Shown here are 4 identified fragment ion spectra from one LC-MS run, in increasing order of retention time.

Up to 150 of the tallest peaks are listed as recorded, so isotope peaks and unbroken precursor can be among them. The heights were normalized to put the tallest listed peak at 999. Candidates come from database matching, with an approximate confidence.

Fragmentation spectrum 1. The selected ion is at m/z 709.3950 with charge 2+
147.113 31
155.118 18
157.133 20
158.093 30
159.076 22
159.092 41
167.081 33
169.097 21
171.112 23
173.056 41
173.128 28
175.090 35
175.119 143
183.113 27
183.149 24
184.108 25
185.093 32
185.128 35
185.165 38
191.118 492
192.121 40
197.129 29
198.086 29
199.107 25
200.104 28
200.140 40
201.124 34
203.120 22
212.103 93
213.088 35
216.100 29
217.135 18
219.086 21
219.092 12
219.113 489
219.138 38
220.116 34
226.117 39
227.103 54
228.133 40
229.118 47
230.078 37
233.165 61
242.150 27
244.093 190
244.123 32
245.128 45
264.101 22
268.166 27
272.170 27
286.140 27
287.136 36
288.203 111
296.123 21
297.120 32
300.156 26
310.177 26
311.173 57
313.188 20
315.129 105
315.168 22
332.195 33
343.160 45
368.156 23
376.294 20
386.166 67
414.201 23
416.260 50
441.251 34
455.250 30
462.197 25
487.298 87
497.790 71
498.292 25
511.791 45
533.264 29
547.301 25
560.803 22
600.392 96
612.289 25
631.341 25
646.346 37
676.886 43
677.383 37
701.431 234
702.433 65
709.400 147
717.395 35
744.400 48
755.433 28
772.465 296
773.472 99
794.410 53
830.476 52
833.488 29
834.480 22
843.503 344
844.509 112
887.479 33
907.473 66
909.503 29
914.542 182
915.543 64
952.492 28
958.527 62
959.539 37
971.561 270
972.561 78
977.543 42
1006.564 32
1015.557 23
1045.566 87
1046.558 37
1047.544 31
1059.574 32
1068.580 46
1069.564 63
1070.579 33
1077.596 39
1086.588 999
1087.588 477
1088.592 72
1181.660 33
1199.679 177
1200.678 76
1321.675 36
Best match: AFIN[Deamidated]GAAATLAQLR, 90%
PTMs: deamidation on N4 | Theoretical neutral mass: 1416.7725 Da | Cleavages seen: 11 of 13 | Observed mass: 1416.775 Da | Order taken from the database: A1-F2, T9-L10
Ion assignments: 1086.588 y11, 191.118 a2, 219.113 b2, 1087.588 y11 iso1, 843.503 y8, 772.465 y7, 971.561 y10, 701.431 y6, 244.093 N[Deamidated]GA internal, 914.542 y9, 1199.679 y12, 175.119 y1, 844.509 y8 iso1, 288.203 y2, 315.129 N[Deamidated]GAA internal, 773.472 y7 iso1, 487.298 y4, 972.561 y10 iso1, 1200.678 y12 iso1, 1088.592 y11 iso2, 702.433 y6 iso1, 915.543 y9 iso1, 1069.564 y11-NH3, 416.260 y3, 229.118 IN[Deamidated] internal, 1068.580 y11-H2O, 173.056 N[Deamidated]G internal, 192.121 a2 iso1, 185.128 LA internal, 220.116 b2 iso1, 201.124 IN[Deamidated]-CO internal, 1181.660 y12-H2O, 332.195 b3, 158.093 y1-NH3, 755.433 y7-NH3, 200.104 AQ internal, 286.140 IN[Deamidated]G internal, 242.150 QL internal, 315.168 AAAT internal, 313.188 LAQ internal, 157.133 LA-CO internal

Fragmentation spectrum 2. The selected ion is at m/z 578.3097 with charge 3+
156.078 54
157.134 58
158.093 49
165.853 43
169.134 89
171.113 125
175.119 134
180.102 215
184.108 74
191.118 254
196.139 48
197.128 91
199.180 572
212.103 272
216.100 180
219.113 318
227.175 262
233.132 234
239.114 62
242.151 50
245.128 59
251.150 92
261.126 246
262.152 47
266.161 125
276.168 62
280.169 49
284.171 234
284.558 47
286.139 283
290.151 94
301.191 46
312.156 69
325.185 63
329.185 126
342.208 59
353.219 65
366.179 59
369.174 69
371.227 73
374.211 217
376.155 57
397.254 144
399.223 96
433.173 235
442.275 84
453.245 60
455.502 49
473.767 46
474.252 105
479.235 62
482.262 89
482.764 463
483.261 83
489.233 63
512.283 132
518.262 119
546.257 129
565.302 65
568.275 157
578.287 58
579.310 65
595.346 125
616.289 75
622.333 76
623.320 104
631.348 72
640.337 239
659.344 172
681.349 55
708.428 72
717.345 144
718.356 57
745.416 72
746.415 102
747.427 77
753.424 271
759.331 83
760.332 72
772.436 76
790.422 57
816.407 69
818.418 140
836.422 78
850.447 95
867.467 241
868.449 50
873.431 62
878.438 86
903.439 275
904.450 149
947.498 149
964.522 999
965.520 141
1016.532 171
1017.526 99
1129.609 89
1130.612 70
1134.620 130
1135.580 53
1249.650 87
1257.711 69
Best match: FAAVSQLLSVTHNW[Trp->Kynurenin]R, 90%
PTMs: oxidation to kynurenine on W14 | Theoretical neutral mass: 1731.9057 Da | Cleavages seen: 10 of 14 | Observed mass: 1731.907 Da | Order taken from the database: F1-A2, V4-Q6, N13-W14
Ion assignments: 219.113 b2, 903.439 y7, 191.118 a2, 1016.532 y8, 904.450 y7 iso1, 717.345 y5, 175.119 y1, 290.151 b3, 1129.609 y9, 616.289 y4, 1130.612 y9 iso1, 816.407 y6, 565.302 y9²⁺, 479.235 y3, 158.093 y1-NH3, 262.152 a3

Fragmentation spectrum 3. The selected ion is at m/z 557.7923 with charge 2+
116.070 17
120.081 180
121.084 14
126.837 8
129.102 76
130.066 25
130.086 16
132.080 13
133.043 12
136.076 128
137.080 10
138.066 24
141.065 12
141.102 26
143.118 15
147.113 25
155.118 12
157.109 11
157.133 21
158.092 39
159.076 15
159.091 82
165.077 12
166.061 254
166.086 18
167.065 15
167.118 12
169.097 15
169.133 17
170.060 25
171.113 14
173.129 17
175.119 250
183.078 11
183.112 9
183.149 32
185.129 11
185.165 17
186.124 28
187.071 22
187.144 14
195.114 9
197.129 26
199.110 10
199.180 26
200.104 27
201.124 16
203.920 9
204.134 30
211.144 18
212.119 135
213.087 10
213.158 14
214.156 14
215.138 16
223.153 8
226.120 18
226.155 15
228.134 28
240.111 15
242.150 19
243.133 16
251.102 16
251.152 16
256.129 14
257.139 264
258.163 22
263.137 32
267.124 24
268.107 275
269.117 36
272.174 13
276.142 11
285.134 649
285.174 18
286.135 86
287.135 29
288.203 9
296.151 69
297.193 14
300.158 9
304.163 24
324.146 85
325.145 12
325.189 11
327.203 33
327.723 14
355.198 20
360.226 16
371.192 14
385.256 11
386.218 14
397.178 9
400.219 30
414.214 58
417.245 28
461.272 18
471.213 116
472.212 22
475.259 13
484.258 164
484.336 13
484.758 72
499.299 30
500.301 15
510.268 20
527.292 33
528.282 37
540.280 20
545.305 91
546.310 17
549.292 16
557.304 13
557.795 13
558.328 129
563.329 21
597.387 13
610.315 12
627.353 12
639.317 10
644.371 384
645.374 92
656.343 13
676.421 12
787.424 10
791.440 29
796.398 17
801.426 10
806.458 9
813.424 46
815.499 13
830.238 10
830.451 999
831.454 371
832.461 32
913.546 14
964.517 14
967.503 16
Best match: FHWVQLER, 99%
PTMs: none | Theoretical neutral mass: 1113.5720 Da | Cleavages seen: 7 of 7 | Observed mass: 1113.570 Da | Cleavage: one end was not made by the enzyme | Order taken from the database: none
Ion assignments: 830.451 y6, 285.134 b2, 644.371 y5, 831.454 y6 iso1, 257.139 a2, 175.119 y1, 120.081 F immonium, 484.258 y7²⁺, 471.213 b3, 645.374 y5 iso1, 545.305 y4, 286.135 b2 iso1, 324.146 HW internal, 159.091 W immonium, 484.758 y7²⁺ iso1, 296.151 HW-CO internal, 414.214 WVQ internal, 813.424 y6-NH3, 158.092 y1-NH3, 528.282 y4-NH3, 527.292 y4-H2O, 832.461 y6 iso2, 400.219 y3-NH3, 287.135 b2 iso2, 228.134 VQ internal, 417.245 y3, 304.163 y2, 267.124 b2-H2O, 472.212 b3 iso1, 242.150 QL internal, 546.310 y4 iso1, 215.138 LE-CO internal, 243.133 LE internal, 967.503 y7, 121.084 F immonium iso1, 371.192 QLE internal, 214.156 QL-CO internal, 557.795 precursor²⁺, 157.109 y1-H2O

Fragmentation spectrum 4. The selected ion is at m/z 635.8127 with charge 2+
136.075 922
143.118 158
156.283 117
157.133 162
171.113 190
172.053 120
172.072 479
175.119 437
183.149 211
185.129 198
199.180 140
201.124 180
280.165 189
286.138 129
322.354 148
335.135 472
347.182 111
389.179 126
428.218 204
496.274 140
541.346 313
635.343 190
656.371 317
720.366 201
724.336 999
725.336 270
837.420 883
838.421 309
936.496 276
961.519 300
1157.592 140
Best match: GNYVLGGGGFSSR, 90%
PTMs: none | Theoretical neutral mass: 1269.6102 Da | Cleavages seen: 5 of 12 | Observed mass: 1269.611 Da | Cleavage: one end was not made by the enzyme | Order taken from the database: G1-N2, G6-S12
Ion assignments: 724.336 y8, 136.075 Y immonium, 837.420 y9, 172.072 b2, 335.135 b3, 175.119 y1, 838.421 y9 iso1, 936.496 y10, 725.336 y8 iso1, 171.113 LG internal, 143.118 LG-CO internal

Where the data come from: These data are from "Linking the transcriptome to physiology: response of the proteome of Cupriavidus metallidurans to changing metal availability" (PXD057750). Organism of origin: Cupriavidus metallidurans CH34. Sample conditions: medium: Tris-buffered mineral salt medium with sodium gluconate. Digestion of the proteins employed trypsin. Fragmentation was carried out by HCD, with Orbitrap Exploris 480 as the instrument.